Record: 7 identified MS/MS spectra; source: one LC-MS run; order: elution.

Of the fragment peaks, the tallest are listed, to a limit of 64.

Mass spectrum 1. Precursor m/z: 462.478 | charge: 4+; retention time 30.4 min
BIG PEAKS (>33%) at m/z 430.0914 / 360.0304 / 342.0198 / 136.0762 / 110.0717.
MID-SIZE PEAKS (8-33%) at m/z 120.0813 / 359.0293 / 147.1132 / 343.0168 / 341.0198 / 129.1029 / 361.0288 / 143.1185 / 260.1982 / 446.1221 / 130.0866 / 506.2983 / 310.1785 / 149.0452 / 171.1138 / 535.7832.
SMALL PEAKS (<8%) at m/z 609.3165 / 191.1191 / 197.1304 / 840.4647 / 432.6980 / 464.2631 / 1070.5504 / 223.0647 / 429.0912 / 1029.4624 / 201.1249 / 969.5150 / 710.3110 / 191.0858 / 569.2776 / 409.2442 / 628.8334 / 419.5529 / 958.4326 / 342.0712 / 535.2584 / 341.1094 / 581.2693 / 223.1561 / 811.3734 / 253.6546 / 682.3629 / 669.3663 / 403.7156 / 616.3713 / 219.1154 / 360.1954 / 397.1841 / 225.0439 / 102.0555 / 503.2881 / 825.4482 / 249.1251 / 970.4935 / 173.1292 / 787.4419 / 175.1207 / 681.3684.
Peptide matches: {"M[+15.9949]AGSDIHEALHYPVYK": "90%"}
Calculated monoisotopic mass: 1845.8720 Da
Organism: Saccharomyces cerevisiae
Annotated peaks: 136.0762 is Y immonium, 110.0717 is H immonium, 147.1132 is y1+, 129.1029 is y1-H2O+, 130.0866 is y1-NH3+, 506.2983 is y4+, 310.1785 is y2+, 191.0858 is a2+, 409.2442 is y3+, 628.8334 is y10++, 419.5529 is y10+++, 253.6546 is y4++, 669.3663 is y5+, 403.7156 is y6++, 360.1954 is int YPV, 102.0555 is E immonium
Likely also present: VAFTESHLQDIK (3+), giving 171.1138 is b2+, 260.1982 is y2+, 503.2881 is y4+, 616.3713 is y5+, 840.4647 is y7+, 1070.5504 is y9+

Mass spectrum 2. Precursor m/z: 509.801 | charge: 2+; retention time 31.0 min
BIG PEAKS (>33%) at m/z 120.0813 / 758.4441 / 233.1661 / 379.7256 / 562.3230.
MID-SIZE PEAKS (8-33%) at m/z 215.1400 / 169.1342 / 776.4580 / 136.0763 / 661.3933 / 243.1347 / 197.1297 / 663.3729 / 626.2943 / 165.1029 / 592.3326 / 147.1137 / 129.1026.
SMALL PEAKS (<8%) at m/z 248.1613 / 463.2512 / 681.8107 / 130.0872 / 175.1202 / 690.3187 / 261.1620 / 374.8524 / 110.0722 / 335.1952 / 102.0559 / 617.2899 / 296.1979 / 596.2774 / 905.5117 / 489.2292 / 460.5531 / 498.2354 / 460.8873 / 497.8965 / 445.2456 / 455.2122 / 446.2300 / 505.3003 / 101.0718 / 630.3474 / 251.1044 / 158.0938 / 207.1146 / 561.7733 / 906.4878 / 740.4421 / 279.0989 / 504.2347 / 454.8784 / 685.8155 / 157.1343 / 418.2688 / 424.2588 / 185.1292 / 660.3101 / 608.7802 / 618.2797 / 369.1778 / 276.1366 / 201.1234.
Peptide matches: {"FIPVVQSTK": "99%"}
Calculated monoisotopic mass: 1017.5859 Da
Organism: Saccharomyces cerevisiae
Annotated peaks: 120.0813 is F immonium, 758.4441 is y7+, 233.1661 is a2+, 379.7256 is y7++, 562.3230 is y5+, 169.1342 is int PV-CO, 661.3933 is y6+, 197.1297 is int PV, 147.1137 is y1+, 129.1026 is y1-H2O+, 248.1613 is y2+, 463.2512 is y4+, 130.0872 is y1-NH3+, 261.1620 is b2+, 335.1952 is y3+, 296.1979 is int PVV, 445.2456 is y4-H2O+, 446.2300 is y4-NH3+, 101.0718 is Q immonium, 740.4421 is y7-H2O+, 424.2588 is int PVVQ
Likely also present: LELASSGLTK (2+), giving 243.1347 is b2+, 418.2688 is y4+, 505.3003 is y5+, 592.3326 is y6+, 663.3729 is y7+, 776.4580 is y8+

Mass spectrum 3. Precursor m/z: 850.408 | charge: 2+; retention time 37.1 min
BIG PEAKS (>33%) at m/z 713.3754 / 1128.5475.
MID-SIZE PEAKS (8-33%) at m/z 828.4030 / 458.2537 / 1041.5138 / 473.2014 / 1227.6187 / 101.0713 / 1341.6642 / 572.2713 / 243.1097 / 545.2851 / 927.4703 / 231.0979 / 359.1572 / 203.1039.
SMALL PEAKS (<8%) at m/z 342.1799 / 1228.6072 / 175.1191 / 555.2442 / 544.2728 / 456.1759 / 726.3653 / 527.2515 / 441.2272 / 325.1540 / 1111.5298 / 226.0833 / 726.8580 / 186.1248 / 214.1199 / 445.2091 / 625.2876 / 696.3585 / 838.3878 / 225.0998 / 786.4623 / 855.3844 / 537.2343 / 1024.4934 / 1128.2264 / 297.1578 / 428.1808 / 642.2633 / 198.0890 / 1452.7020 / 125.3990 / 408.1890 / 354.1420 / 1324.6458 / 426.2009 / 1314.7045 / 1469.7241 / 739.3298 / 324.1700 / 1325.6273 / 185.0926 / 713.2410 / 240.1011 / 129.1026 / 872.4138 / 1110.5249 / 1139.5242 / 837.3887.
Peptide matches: {"TEQNVSNVDPASPWR": "99%"}
Calculated monoisotopic mass: 1698.7962 Da
Organism: Saccharomyces cerevisiae
Annotated peaks: 713.3754 is y6+, 1128.5475 is y10+, 828.4030 is y7+, 458.2537 is y3+, 1041.5138 is y9+, 473.2014 is b4+, 1227.6187 is y11+, 101.0713 is Q immonium, 1341.6642 is y12+, 572.2713 is b5+, 243.1097 is int QN, 545.2851 is y4+, 927.4703 is y8+, 231.0979 is b2+, 359.1572 is b3+, 203.1039 is a2+, 342.1799 is int QNV, 175.1191 is y1+, 555.2442 is b5-NH3+, 544.2728 is a5+, 456.1759 is b4-NH3+, 441.2272 is y3-NH3+, 1111.5298 is y10-NH3+, 186.1248 is int NV-CO, 214.1199 is int NV, 445.2091 is a4+, 855.3844 is b8-NH3+, 1024.4934 is y9-NH3+, 1452.7020 is y13-NH3+, 426.2009 is int NVDP, 1469.7241 is y13+, 185.0926 is int SP, 872.4138 is b8+

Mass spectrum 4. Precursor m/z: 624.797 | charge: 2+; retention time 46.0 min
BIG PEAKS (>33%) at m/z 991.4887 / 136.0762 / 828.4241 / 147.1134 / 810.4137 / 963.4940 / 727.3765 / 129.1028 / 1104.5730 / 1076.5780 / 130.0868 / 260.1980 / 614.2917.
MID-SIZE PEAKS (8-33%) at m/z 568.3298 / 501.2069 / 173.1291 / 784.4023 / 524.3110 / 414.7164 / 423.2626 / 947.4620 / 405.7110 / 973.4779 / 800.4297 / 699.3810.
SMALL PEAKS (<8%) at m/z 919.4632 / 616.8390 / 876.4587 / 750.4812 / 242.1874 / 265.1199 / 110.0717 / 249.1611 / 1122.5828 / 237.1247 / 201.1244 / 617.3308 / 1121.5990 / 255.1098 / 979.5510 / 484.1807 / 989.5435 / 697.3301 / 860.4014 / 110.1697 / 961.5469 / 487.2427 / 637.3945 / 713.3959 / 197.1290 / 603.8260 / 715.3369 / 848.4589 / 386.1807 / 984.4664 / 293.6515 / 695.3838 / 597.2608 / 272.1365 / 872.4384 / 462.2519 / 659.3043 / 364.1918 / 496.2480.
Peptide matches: {"SIEIM[+15.9949]YDSFK": "90%"}
Calculated monoisotopic mass: 1247.5744 Da
Organism: Saccharomyces cerevisiae
Annotated peaks: 136.0762 is Y immonium, 147.1134 is y1+, 129.1028 is y1-H2O+, 130.0868 is y1-NH3+, 173.1291 is a2+, 201.1244 is b2+, 984.4664 is y8-CH4SO+, 659.3043 is y5+, 364.1918 is y3-NH3+, 496.2480 is y4+

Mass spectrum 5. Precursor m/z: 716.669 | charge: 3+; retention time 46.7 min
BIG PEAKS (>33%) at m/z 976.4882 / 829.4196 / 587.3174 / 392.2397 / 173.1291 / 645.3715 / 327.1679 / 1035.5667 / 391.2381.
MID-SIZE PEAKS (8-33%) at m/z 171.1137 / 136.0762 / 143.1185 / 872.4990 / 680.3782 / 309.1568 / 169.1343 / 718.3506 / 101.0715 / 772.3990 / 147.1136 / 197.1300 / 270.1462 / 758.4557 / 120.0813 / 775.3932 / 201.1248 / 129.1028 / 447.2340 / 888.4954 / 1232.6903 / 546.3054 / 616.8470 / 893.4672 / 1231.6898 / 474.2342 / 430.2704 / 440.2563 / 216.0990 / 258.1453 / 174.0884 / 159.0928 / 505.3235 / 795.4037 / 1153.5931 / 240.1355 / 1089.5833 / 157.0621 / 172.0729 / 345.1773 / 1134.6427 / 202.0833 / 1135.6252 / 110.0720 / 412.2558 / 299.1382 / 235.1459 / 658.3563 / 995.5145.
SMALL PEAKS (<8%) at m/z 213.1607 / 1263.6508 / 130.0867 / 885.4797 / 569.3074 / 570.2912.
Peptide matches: {"GNQSM[+15.9949]FWQGTSLDPEHGIK": "90%"}
Calculated monoisotopic mass: 2146.9742 Da
Organism: Saccharomyces cerevisiae
Annotated peaks: 680.3782 is y6+, 101.0715 is Q immonium, 147.1136 is y1+, 120.0813 is F immonium, 129.1028 is y1-H2O+, 159.0928 is W immonium, 795.4037 is y7+, 1153.5931 is y11+, 172.0729 is b2+, 110.0720 is H immonium, 995.5145 is y9+, 1263.6508 is y12-H2O+, 130.0867 is y1-NH3+

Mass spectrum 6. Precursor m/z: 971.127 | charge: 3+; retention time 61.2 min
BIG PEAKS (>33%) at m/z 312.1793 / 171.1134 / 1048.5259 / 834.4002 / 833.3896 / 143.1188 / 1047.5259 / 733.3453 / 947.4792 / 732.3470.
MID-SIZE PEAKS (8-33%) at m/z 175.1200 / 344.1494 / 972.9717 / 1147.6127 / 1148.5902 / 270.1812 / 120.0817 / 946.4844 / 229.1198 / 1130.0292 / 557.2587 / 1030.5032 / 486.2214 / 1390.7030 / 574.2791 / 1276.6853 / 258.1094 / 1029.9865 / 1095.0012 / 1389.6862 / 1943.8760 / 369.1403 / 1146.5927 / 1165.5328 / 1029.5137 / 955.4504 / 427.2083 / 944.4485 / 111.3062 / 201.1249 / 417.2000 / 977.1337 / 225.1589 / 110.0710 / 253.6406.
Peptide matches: {"VAVEDAAAENGFSFDNQVTITGTFDHR": "90%"}
Calculated monoisotopic mass: 2910.3420 Da
Organism: Saccharomyces cerevisiae
Annotated peaks: 312.1793 is y2+, 171.1134 is b2+, 833.3896 is y7+, 143.1188 is a2+, 1047.5259 is y9+, 732.3470 is y6+, 175.1200 is y1+, 344.1494 is int VED, 270.1812 is b3+, 120.0817 is F immonium, 946.4844 is y8+, 229.1198 is int VE, 1030.5032 is y9-NH3+, 574.2791 is y4+, 258.1094 is int DAA, 1146.5927 is y10+, 1029.5137 is y9-H2O+, 427.2083 is y3+, 201.1249 is int VT, 417.2000 is y7++, 110.0710 is H immonium

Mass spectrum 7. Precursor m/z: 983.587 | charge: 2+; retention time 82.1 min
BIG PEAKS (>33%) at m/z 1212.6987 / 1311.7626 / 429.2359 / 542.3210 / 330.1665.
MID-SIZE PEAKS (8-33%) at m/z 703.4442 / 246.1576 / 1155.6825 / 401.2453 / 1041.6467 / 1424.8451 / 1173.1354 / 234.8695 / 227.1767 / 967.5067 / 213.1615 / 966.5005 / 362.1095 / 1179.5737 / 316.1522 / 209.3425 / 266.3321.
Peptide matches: {"LTDVLIVGGGPAGLTLAASIK": "90%"}
Calculated monoisotopic mass: 1965.1510 Da
Organism: Saccharomyces cerevisiae
Annotated peaks: 1212.6987 is y14+, 1311.7626 is y15+, 429.2359 is b4+, 542.3210 is b5+, 330.1665 is b3+, 703.4442 is y7+, 1155.6825 is y13+, 401.2453 is y4-NH3+, 1041.6467 is y11+, 1424.8451 is y16+, 227.1767 is int LI, 213.1615 is int VL, 316.1522 is int TDV

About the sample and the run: Sampled organism(s): Saccharomyces cerevisiae. Experimental condition: material: mitochondria; genotype: fmp40 deletion; method: Orbitrap Exploris 480, DDA positive mode. enzyme=trypsin. The fragments were produced by HCD.